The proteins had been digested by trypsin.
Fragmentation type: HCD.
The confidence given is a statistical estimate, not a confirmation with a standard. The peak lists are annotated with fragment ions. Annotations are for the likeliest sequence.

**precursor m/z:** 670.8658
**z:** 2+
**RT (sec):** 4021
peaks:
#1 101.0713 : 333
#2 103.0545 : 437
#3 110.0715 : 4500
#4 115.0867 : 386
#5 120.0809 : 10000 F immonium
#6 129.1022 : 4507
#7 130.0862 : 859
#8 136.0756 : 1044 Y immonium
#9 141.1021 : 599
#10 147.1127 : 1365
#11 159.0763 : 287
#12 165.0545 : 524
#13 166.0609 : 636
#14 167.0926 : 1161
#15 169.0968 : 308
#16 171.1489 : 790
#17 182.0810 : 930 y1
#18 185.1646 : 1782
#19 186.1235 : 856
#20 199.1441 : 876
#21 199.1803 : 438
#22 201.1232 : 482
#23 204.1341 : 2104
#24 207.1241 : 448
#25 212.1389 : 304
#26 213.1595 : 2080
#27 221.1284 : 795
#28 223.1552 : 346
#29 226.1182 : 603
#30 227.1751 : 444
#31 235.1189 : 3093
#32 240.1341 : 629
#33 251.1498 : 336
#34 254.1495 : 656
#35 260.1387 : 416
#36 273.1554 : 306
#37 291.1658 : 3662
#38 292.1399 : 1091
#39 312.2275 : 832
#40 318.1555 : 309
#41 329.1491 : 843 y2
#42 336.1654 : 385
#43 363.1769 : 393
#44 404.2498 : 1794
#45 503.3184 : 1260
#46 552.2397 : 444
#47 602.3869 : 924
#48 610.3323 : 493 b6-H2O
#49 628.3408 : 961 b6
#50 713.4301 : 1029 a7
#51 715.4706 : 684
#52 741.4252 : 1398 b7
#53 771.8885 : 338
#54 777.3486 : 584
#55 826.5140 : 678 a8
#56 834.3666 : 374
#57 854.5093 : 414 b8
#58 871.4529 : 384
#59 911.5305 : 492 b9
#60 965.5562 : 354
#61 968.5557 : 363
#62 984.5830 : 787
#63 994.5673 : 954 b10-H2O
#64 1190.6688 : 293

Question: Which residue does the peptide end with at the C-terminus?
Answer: Tyrosine (Y).

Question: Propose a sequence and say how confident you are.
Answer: RSPLSSILGTFY (confidence 99%)

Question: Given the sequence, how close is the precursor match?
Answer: Compared with the calculated m/z (670.8641), the error amounts to +2.6 ppm.